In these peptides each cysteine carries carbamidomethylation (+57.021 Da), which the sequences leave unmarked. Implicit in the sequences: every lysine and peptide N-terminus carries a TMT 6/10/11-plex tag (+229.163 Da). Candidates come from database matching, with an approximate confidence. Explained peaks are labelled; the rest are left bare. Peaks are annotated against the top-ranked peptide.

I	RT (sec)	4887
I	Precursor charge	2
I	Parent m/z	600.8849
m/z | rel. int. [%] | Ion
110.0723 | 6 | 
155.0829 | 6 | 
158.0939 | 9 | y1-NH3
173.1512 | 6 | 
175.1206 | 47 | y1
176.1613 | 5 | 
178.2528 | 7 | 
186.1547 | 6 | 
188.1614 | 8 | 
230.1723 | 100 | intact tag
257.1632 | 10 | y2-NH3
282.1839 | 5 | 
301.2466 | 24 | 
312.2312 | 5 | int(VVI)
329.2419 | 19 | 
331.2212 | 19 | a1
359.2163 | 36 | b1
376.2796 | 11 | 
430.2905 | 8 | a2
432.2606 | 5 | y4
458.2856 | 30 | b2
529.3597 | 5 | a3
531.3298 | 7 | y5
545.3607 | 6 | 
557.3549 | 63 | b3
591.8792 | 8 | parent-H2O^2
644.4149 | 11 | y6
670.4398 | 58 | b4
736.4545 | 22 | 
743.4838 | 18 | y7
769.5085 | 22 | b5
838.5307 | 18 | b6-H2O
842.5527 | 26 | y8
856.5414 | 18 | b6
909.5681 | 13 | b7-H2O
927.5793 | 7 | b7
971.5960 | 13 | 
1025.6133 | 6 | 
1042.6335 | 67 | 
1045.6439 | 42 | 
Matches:
* EVVIVSAVR - 0.99
Elemental formula: C51[13C]4H98N13[15N]O15; Calculated mass: 1199.7441 Da; Mass error: +9.3 ppm; Explained intensity: 68%; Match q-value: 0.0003; Protein's organism: Desulfitobacterium hafniense; Neutral mass: 1199.755 Da; Order taken from the database: none

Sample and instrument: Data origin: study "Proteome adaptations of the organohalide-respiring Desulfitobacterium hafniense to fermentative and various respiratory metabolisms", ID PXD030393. Organism(s): Desulfitobacterium hafniense DCB-2. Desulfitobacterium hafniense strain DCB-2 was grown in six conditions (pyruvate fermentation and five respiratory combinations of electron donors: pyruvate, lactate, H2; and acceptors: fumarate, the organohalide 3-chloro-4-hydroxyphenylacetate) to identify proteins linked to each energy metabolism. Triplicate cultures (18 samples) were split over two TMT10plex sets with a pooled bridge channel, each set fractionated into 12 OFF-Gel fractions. Conditions of this sample: strain: DCB-2; material: cells; extract: OFF-Gel peptide fraction; fraction: 05. Proteolysis was carried out with trypsin. Instrument: Orbitrap Fusion Lumos (fragmentation by HCD).